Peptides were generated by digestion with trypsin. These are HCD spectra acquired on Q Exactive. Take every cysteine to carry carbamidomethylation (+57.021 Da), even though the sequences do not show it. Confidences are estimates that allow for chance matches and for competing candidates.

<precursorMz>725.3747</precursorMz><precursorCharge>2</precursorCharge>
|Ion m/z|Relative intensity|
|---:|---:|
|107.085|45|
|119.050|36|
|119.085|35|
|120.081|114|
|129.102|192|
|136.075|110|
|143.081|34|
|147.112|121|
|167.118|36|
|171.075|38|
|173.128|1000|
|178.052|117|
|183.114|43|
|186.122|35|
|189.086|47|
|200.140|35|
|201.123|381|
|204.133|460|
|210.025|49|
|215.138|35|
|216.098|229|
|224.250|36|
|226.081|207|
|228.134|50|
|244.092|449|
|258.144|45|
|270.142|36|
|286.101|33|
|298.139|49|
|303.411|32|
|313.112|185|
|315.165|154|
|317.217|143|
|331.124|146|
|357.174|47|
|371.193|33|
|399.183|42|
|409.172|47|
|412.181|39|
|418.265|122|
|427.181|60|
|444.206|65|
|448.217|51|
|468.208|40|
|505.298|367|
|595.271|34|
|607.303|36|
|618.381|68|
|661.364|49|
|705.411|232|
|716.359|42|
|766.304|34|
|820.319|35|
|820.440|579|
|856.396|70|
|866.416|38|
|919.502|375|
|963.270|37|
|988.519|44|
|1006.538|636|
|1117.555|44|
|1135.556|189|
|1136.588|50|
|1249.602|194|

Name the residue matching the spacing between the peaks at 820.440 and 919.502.
The gap amounts to 99.062; the matching residue is valine (V) at residue mass 99.068.

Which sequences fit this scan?
SLNESVDSISTIGK, probability 0.99

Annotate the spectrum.
129.102 is y(1)-H2O+; 147.112 is y(1)+; 171.075 is int. ST-H2O; 173.128 is a(2)+; 183.114 is b(2)-H2O+; 186.122 is y(2)-H2O+; 189.086 is int. ST; 200.140 is int. LN-CO; 201.123 is b(2)+; 204.133 is y(2)+; 215.138 is int. TI; 216.098 is int. NE-CO; 226.081 is int. NE-H2O; 228.134 is int. LN; 244.092 is int. NE; 298.139 is b(3)-NH3+; 313.112 is int. NES-H2O; 315.165 is b(3)+; 317.217 is y(3)+; 331.124 is int. NES; 357.174 is int. LNE; 418.265 is y(4)+; 427.181 is b(4)-NH3+; 444.206 is b(4)+; 505.298 is y(5)+; 618.381 is y(6)+; 705.411 is y(7)+; 820.440 is y(8)+; 919.502 is y(9)+; 988.519 is y(10)-H2O+; 1006.538 is y(10)+